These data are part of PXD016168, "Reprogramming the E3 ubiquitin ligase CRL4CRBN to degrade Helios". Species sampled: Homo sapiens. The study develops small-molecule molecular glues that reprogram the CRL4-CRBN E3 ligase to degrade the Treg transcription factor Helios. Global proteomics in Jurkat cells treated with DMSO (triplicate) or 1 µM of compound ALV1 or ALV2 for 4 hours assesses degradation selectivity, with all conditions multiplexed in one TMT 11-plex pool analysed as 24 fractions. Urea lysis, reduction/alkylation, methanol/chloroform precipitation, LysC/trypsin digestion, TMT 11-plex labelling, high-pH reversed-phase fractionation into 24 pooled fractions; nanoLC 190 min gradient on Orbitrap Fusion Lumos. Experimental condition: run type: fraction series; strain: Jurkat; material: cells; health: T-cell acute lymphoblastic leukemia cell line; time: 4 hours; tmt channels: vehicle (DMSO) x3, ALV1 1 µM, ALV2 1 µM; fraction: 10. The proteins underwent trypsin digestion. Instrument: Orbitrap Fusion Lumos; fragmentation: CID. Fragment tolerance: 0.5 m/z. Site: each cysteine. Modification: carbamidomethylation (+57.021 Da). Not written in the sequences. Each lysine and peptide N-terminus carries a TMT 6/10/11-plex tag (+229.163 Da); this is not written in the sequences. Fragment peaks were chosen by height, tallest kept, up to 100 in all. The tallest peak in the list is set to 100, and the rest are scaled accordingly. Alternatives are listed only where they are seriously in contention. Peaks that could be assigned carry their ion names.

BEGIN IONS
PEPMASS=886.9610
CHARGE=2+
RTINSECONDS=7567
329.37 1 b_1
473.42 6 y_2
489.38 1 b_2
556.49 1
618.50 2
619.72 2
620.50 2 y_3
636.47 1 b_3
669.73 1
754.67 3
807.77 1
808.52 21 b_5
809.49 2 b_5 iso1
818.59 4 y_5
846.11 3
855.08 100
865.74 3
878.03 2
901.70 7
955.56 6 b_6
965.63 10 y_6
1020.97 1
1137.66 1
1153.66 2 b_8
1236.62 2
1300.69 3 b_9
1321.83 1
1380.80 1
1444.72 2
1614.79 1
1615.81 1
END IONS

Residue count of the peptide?
Length: 11 residues.

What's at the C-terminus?
K (lysine).

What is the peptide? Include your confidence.
VCFGDFPTM[+15.9949]PK (0.99)

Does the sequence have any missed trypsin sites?
Missed sites: 0.

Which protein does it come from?
Zinc phosphodiesterase ELAC protein 2 (ELAC2, Q9BQ52), residues 752 to 762.

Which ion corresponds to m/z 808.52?
m/z 808.52 corresponds to b_5, i.e. the first 5 residues (VCFGD), charge 1+.